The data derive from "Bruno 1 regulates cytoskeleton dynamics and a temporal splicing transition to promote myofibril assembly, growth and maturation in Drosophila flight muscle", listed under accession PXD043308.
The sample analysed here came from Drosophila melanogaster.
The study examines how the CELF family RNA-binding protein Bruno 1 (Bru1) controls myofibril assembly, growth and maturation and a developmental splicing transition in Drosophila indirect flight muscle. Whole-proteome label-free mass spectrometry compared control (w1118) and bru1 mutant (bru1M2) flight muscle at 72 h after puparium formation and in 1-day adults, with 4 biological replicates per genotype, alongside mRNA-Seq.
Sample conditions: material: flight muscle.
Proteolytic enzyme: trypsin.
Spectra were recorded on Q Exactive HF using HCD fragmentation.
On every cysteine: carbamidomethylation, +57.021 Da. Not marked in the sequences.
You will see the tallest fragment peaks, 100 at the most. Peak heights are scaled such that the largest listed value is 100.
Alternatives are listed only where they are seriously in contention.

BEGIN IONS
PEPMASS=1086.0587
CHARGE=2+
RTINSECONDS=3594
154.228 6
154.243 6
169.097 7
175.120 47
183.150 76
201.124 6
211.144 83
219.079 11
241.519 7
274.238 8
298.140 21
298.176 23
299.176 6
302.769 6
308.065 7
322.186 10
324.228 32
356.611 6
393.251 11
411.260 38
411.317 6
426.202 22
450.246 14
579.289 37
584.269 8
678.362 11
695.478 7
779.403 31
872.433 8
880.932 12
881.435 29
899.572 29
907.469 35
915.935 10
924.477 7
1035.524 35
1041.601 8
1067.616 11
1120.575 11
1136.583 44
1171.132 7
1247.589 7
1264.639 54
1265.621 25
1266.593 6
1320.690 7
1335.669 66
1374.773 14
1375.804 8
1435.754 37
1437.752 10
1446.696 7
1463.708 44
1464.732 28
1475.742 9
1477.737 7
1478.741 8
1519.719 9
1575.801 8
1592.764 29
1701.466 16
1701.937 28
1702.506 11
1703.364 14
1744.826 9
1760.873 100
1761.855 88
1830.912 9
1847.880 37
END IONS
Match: PLLSPAEQAQTQQTVEQFR 0.99
Mods: none
Molecular formula: C94H151N27O32
Cleavages seen: 14 of 18
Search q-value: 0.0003
Protein: Carnitine palmitoyltransferase 2 (CPT2, Q9VZW7)
Protein positions: 66-84
Organism: Drosophila melanogaster
Residues whose order the peaks leave open: P1-L2, P5-A6, A9-T11
Labelled peaks:
y1+: 175.12
y2+: 322.19
y3+: 450.25
y4+: 579.29
y5+: 678.36
y6+: 779.40
y7+: 907.47
y8+: 1035.52
y11+: 1335.67
y12+: 1463.71
y13+: 1592.76
y15+: 1760.87
y15++: 880.93
y16+: 1847.88
b2+: 211.14
b3+: 324.23
b4+: 411.26
b11+: 1136.58
b12+: 1264.64
y10-NH3+: 1247.59
y12-NH3+: 1446.70
y15-NH3++: 872.43
y16-NH3++: 915.94
b4-H2O+: 393.25
b14-H2O+: 1475.74
b15-NH3+: 1575.80
a2+: 183.15
internal PA: 169.10
internal LS: 201.12
internal PAE: 298.14
internal LSP: 298.18